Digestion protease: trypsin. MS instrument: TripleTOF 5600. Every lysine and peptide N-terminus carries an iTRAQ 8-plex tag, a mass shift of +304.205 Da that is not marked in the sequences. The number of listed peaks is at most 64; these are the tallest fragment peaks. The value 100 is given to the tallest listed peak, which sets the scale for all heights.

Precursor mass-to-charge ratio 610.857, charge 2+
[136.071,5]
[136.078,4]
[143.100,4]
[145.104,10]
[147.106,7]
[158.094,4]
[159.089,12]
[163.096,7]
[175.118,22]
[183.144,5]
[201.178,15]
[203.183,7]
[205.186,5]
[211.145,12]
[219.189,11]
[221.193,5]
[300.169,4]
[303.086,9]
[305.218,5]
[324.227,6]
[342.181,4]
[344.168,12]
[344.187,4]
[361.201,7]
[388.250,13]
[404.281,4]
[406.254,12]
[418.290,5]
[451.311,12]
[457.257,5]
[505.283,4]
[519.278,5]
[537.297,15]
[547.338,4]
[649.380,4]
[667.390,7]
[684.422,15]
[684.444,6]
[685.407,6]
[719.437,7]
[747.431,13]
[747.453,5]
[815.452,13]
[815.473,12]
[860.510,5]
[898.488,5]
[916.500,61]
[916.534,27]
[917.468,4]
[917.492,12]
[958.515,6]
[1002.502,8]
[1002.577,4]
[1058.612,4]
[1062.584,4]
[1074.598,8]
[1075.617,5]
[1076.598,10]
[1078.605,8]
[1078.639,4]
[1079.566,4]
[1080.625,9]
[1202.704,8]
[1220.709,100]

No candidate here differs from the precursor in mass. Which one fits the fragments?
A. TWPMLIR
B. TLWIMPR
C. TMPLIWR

Chosen: C (TMPLIWR). Matched ions (b and y): 3 for A, 3 for B and 8 for C.

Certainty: firm
Annotation:
ion	m/z
y1-NH3+	158.09
immonium W	159.09
y1+	175.12
internal-PLI	324.23
internal-MPL	342.18
y2-NH3+	344.17
y2+	361.20
b1+	406.25
y3-NH3+	457.26
b2-H2O+	519.28
b2+	537.30
y5-NH3+	667.39
y5+	684.42
a4+	719.44
b4+	747.43
y6+	815.45
b5+	860.51
parent+	1220.71